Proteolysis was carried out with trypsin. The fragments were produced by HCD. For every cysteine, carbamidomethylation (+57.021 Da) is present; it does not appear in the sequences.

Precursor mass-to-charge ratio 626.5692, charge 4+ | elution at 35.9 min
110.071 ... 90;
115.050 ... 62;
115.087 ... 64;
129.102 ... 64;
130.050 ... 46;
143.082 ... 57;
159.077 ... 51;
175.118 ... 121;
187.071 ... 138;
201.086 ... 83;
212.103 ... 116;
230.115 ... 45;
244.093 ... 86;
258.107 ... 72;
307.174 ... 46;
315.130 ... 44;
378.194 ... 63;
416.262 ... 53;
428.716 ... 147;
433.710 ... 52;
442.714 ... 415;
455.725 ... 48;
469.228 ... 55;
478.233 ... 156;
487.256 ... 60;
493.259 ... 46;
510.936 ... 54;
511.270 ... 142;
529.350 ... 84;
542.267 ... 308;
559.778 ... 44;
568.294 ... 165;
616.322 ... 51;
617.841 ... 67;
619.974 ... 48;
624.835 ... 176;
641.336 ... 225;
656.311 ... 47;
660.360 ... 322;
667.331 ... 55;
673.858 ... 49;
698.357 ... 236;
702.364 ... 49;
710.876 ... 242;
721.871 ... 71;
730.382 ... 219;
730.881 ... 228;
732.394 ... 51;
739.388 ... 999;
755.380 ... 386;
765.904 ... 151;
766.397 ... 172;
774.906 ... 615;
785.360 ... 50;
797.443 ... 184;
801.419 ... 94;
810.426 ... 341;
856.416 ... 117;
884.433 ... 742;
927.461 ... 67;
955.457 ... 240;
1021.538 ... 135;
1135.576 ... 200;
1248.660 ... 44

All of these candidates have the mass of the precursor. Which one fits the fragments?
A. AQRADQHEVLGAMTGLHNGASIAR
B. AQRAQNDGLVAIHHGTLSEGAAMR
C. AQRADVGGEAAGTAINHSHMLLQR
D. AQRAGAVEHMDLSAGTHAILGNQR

C, that is, AQRADVGGEAAGTAINHSHMLLQR.

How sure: 0.99
Peaks accounted for: 110.071 -> H immonium; 115.050 -> internal GG; 115.087 -> internal AA-CO; 143.082 -> internal AA; 159.077 -> internal GT; 175.118 -> y1; 187.071 -> internal AD; 201.086 -> internal EA; 212.103 -> internal AGT-H2O; 230.115 -> internal AGT; 244.093 -> internal GGE; 258.107 -> internal GEA; 315.130 -> internal GGEA; 378.194 -> b8²⁺; 416.262 -> y3; 433.710 -> b9-H2O²⁺; 442.714 -> b9²⁺; 469.228 -> b10-H2O²⁺; 478.233 -> b10²⁺; 493.259 -> y13³⁺; 511.270 -> y8²⁺; 529.350 -> y4; 542.267 -> b5; 559.778 -> y9-NH3²⁺; 568.294 -> y9²⁺; 616.322 -> y10-NH3²⁺; 624.835 -> y10²⁺; 641.336 -> b6; 660.360 -> y11²⁺; 698.357 -> b7; 702.364 -> y12-NH3²⁺; 710.876 -> y12²⁺; 730.382 -> y13-H2O²⁺; 730.881 -> y13-NH3²⁺; 739.388 -> y13²⁺; 755.380 -> b8; 765.904 -> y14-H2O²⁺; 766.397 -> y14-NH3²⁺; 774.906 -> y14²⁺; 797.443 -> y6; 801.419 -> y15-H2O²⁺; 810.426 -> y15²⁺; 927.461 -> a10; 955.457 -> b10; 1021.538 -> y8; 1135.576 -> y9; 1248.660 -> y10